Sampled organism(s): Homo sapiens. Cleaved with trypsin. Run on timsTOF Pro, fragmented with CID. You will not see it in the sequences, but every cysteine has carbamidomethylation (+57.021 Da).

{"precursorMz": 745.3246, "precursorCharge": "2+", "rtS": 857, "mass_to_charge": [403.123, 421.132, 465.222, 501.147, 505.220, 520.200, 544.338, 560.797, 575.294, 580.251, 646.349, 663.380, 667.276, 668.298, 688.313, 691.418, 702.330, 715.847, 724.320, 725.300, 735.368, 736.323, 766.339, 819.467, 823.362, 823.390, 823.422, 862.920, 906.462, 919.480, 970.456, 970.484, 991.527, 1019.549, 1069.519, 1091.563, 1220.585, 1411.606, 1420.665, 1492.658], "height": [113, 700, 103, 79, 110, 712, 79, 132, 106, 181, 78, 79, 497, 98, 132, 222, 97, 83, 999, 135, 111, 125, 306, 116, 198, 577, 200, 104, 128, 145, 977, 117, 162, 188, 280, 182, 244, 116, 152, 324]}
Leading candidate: DDFAAFVEKCCK (prob. 25%)
Precursor neutral mass: 1488.635 Da
Fragment matches:
- y(5), 724.320
- y(6), 823.390
- y(7), 970.456
- b(5), 520.200
- b(6), 667.276
- b(7), 766.339
- prec-H2O++, 736.323